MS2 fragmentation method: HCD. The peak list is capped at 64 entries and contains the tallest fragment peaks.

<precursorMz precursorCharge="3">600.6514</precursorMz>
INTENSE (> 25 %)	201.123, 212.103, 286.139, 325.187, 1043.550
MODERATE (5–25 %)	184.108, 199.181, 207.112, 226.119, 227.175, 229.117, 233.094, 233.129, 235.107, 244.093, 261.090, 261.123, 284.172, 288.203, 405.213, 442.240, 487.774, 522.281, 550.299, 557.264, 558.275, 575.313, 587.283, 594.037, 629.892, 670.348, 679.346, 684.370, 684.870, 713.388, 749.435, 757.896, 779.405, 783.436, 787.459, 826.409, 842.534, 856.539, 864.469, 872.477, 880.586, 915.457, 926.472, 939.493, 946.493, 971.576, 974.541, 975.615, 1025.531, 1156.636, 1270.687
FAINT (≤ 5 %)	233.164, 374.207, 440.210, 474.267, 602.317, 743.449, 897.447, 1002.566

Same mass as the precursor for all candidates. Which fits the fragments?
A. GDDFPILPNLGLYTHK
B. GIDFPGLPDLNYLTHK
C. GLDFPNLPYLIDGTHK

C.

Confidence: confident, 99%
Matched peaks: {"y2 +HK": 284.172, "y4 +GT": 442.240, "y5 +D": 557.264, "y6 +I": 670.348, "y7 +L": 783.436, "y8 +Y": 946.493, "y9 +P": 1043.550, "y9++": 522.281, "y10 +L": 1156.636, "y11 +N": 1270.687, "y12++ +P": 684.370, "y13++ +F": 757.896, "b3 +GLD": 286.139, "y3-H2O++": 184.108, "y9-H2O": 1025.531, "internal PNL": 325.187, "internal LPY": 374.207, "internal PYLID": 602.317, "y12++ isotope": 684.870}